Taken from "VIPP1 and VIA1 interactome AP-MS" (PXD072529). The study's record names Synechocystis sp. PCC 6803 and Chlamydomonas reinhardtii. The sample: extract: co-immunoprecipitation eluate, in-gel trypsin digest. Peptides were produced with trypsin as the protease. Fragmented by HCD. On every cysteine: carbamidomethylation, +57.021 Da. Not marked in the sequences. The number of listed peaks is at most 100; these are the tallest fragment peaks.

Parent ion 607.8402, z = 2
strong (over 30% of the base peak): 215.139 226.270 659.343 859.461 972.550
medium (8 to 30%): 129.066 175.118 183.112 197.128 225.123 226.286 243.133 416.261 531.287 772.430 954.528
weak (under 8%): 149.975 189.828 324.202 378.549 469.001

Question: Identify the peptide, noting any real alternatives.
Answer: EILSLQDQLR
Certainty: confident
Could also be: none

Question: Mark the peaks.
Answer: y1 175.118 | a2 215.139 | b2-H2O 225.123 | b2 243.133 | y3 416.261 | y4 531.287 | y5 659.343 | y6 772.430 | y7 859.461 | y8-H2O 954.528 | y8 972.550

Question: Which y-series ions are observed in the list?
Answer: y1, y3, y4, y5, y6, y7 and y8.

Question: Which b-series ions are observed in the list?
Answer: b2.